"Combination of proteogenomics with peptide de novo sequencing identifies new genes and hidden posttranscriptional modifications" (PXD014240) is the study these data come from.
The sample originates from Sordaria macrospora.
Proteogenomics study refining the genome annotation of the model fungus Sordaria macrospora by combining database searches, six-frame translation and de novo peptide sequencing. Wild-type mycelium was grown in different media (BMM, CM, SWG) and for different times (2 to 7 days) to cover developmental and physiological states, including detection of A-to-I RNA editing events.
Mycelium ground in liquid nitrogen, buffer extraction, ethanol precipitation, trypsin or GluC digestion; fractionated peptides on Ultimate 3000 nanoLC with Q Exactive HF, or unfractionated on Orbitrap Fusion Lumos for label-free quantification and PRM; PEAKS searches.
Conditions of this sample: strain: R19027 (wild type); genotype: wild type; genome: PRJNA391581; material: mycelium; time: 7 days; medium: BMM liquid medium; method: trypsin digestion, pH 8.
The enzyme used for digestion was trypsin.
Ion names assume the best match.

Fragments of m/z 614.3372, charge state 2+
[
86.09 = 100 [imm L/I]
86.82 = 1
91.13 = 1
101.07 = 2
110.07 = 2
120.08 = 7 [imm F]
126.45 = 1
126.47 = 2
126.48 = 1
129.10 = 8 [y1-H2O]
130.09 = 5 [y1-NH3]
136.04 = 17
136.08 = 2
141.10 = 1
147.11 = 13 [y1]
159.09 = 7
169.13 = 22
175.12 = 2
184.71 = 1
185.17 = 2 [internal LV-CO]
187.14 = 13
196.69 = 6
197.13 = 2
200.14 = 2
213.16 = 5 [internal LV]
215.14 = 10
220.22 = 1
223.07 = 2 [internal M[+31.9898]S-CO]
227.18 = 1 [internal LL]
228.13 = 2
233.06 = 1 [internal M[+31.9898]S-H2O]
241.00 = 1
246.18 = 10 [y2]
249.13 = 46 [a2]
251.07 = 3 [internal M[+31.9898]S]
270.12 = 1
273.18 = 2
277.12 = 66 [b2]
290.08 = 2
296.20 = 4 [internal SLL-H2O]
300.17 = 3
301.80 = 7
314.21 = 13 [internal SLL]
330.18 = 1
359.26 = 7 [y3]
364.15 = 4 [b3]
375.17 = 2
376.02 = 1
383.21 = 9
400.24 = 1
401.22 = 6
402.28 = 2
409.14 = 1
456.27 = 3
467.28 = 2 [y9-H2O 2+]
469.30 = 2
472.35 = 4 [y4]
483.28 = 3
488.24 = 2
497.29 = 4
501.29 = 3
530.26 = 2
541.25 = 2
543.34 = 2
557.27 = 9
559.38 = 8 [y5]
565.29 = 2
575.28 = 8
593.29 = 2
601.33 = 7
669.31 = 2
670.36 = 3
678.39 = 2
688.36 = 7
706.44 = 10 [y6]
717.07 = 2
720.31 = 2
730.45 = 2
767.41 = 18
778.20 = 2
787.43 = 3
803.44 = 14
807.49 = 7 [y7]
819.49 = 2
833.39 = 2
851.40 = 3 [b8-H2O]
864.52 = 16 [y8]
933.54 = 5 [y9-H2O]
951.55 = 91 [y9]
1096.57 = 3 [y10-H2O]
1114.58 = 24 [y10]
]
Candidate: LM[+31.9898]SGTFSLLVK (fairly confident)
PTMs: dioxidation on M2
Chemical formula: C55H94N12O17S
Calculated monoisotopic mass: 1226.6581 Da
Bond coverage: 10 of 10
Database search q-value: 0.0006
Organism: Sordaria macrospora
Order not fixed by the main ion series: none